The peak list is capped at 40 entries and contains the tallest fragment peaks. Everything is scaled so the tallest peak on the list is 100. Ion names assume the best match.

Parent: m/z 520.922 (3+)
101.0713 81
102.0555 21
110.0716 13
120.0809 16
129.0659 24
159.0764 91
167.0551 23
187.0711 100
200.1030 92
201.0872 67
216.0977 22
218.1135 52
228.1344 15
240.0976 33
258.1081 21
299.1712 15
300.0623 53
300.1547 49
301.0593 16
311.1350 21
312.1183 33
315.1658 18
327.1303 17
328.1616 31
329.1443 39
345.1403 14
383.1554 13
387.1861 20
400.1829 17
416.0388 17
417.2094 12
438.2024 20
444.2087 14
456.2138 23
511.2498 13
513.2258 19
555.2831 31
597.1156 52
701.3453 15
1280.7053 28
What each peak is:
218.1135  y2 +QA
417.2094  y4 +AQ
187.0711  b2 +DA
300.1547  b3 +L
387.1861  b4 +S
701.3453  b7 +SVQ
200.1030  y2-H2O
201.0872  y2-NH3
328.1616  y3-H2O
329.1443  y3-NH3
400.1829  y4-NH3
159.0764  a2
216.0977  internal SQ
228.1344  internal VQ
240.0976  internal QE-H2O
258.1081  internal QE
299.1712  internal QVA
315.1658  internal SVQ
327.1303  internal QES-H2O
345.1403  internal QES
444.2087  internal SVQE
101.0713  imm. Q
102.0555  imm. E
Best candidate: DALSSVQESQVAQQA (strong)
Modified residues: none
Chemical formula: C63H105N19O27
Monoisotopic mass: 1559.7427 Da
Intensity explained: 67%
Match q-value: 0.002
Residues the ladder does not order: D1-A2, S5-Q7, E8-V11, A12-Q13, Q14-A15

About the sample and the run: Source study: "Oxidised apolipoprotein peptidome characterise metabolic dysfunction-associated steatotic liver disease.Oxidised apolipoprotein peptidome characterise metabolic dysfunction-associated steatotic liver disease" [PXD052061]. The sample is from Homo sapiens. Recorded for this sample: material: serum. The experiment did not involve protease digestion of the sample. MS used: Q Exactive.